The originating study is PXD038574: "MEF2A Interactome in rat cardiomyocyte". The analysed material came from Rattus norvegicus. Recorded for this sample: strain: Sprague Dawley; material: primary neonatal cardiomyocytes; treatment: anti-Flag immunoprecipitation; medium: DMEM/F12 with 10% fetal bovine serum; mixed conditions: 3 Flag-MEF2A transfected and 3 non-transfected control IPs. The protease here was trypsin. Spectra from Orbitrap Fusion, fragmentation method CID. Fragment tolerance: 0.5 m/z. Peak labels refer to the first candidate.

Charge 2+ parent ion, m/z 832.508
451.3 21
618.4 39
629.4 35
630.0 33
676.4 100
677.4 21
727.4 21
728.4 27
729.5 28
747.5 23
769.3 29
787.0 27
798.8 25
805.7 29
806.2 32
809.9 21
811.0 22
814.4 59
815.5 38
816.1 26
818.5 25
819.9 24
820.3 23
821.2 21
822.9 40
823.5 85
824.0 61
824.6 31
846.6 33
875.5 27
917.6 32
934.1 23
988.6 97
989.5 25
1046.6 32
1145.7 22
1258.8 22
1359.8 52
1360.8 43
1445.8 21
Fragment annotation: 451.3 y1 | 676.4 y3 | 846.6 y5 | 917.6 y6 | 1046.6 y7 | 1145.7 y8 | 1258.8 y9 | 630.0 y9++ | 618.4 b3 | 747.5 b4 | 818.5 b5 | 875.5 b6 | 988.6 b7 | 729.5 b4-H2O | 823.5 parent-H2O++ | 677.4 y3 iso1 | 989.5 b7 iso1
Candidates, best first: {"[iTRAQ8plex]-TLVEAGLPQK[iTRAQ8plex]": "99%"}
Share of listed intensity explained: 48%; Cleavages seen: 8 of 9; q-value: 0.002